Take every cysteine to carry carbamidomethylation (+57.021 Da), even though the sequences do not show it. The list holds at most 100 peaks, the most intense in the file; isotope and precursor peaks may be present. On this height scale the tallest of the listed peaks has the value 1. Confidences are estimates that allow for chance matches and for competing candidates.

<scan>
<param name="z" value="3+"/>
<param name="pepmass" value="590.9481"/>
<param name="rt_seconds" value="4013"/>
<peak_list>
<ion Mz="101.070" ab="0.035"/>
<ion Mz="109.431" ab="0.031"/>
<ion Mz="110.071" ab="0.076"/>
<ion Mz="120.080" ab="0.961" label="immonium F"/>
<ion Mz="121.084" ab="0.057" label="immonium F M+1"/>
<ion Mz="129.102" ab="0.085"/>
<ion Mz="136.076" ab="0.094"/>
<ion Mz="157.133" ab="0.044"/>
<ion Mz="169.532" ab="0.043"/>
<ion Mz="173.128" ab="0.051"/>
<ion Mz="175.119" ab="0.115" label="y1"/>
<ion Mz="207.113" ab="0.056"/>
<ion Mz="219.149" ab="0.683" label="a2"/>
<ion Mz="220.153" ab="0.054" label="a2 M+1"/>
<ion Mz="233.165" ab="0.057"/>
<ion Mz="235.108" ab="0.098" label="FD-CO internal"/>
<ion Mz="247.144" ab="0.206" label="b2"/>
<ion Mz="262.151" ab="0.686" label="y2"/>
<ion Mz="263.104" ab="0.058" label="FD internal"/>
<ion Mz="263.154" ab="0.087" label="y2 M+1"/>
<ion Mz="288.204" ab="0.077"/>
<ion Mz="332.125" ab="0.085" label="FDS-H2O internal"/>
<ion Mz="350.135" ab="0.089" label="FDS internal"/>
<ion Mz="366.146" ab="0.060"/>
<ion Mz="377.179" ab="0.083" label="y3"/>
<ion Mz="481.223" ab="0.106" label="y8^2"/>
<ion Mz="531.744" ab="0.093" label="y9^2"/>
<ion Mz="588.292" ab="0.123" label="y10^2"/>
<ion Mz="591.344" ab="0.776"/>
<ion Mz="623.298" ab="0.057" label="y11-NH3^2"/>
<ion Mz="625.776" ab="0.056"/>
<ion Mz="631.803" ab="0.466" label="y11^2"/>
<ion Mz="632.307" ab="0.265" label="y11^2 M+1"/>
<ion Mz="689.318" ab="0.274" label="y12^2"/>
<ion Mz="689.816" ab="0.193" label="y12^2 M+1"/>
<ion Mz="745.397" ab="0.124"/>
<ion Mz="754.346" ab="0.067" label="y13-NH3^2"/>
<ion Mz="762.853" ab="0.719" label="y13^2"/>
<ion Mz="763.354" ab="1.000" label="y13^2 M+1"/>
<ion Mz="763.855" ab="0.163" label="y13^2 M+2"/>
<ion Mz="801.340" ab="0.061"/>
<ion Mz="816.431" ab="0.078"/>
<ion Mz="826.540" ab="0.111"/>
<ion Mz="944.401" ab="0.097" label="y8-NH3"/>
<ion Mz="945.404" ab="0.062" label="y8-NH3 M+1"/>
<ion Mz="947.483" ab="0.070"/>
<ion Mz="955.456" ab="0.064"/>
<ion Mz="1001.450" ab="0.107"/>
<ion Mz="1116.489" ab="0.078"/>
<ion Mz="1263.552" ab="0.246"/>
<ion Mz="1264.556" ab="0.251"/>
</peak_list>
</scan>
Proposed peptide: FVFDSLTPTDRDDSR
Estimated confidence: 0.99
Close rivals: none close
Modified residues: none
Formula: C76H115N21O28
Calculated mass: 1769.8220 Da
Protein's organism: Toxoplasma gondii
Observed mass: 1769.822 Da
Order not fixed by the main ion series: F1-V2, P8-D12

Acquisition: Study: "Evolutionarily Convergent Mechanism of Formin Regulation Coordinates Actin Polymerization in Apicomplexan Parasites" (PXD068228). The sample was sourced from Toxoplasma gondii ME49. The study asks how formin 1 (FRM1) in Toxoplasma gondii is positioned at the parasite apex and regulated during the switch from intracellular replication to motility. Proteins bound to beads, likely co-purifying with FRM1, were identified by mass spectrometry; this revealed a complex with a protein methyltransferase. Conditions of this sample: strain: ME49; extract: in-gel tryptic digest. Proteolysis: trypsin. The instrument in this experiment was Orbitrap Eclipse.